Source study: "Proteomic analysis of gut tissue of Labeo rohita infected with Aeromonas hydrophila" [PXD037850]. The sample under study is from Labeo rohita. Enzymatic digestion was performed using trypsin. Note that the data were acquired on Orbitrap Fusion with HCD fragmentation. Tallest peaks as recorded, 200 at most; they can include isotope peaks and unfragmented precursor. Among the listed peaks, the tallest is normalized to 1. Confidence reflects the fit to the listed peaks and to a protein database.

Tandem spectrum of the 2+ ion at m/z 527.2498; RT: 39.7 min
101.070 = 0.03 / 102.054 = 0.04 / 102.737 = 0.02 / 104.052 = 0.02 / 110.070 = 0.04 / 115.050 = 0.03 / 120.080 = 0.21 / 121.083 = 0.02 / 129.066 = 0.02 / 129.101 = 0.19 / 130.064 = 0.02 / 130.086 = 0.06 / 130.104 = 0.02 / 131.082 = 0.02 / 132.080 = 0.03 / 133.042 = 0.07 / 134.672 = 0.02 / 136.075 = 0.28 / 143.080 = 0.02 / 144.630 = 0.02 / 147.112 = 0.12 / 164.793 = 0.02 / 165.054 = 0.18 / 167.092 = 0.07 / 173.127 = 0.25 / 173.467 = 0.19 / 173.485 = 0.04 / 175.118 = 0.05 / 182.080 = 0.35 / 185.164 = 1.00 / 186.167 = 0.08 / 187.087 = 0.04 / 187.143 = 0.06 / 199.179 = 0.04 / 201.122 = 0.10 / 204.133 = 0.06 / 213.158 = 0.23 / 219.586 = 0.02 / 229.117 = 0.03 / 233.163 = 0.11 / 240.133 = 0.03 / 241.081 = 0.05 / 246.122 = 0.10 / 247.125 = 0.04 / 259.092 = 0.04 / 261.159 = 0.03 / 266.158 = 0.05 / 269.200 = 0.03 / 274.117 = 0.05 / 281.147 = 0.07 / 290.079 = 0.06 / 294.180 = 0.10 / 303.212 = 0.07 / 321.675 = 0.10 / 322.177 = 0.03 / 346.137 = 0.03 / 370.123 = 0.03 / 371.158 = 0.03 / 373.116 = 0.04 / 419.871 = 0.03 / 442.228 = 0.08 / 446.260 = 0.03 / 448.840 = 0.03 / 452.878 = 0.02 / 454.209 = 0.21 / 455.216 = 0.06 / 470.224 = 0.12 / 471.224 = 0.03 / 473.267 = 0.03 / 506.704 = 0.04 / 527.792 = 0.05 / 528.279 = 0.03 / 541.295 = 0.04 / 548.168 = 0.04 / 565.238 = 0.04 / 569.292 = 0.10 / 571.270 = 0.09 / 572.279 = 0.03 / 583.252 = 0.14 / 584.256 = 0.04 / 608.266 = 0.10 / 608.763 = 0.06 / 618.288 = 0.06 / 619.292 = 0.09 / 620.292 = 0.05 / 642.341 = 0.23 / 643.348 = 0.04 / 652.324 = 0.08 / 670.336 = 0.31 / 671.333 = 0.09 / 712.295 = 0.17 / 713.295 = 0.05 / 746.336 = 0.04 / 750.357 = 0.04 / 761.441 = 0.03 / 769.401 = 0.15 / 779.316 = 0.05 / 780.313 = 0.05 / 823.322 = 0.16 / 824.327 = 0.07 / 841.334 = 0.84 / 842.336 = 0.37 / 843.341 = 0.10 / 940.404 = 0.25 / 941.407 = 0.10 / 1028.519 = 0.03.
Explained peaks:
| m/z | ion |
|---|---|
| 147.112 | y1 |
| 294.180 | y2 |
| 454.209 | y3 |
| 583.252 | y4 |
| 712.295 | y5 |
| 841.334 | y6 |
| 940.404 | y7 |
| 213.158 | b2 |
| 129.101 | y1-H2O |
| 130.086 | y1-NH3 |
| 565.238 | y4-H2O |
| 823.322 | y6-H2O |
| 185.164 | a2 |
| 201.122 | int. VE-CO |
| 229.117 | int. VE |
| 241.081 | int. EE-H2O |
| 259.092 | int. EE |
| 290.079 | int. EC[Carbamidomethyl] |
| 102.054 | immonium E |
| 120.080 | immonium F |
| 133.042 | immonium C(cam) |
| 121.083 | immonium F M+1 |
| 130.104 | y1-H2O M+1 |
| 186.167 | a2 M+1 |
| 455.216 | y3 M+1 |
| 584.256 | y4 M+1 |
| 713.295 | y5 M+1 |
| 824.327 | y6-H2O M+1 |
| 842.336 | y6 M+1 |
| 843.341 | y6 M+2 |
| 941.407 | y7 M+1 |
Peptide call: LVEEEC[Carbamidomethyl]FK
P(correct): 99%
Chemical formula: C46H72N10O16S; Error: +0.2 ppm; Share of listed intensity explained: 50%; Cleavages seen: 7 of 7; Precursor neutral mass: 1052.485 Da; Order not fixed by the main ion series: none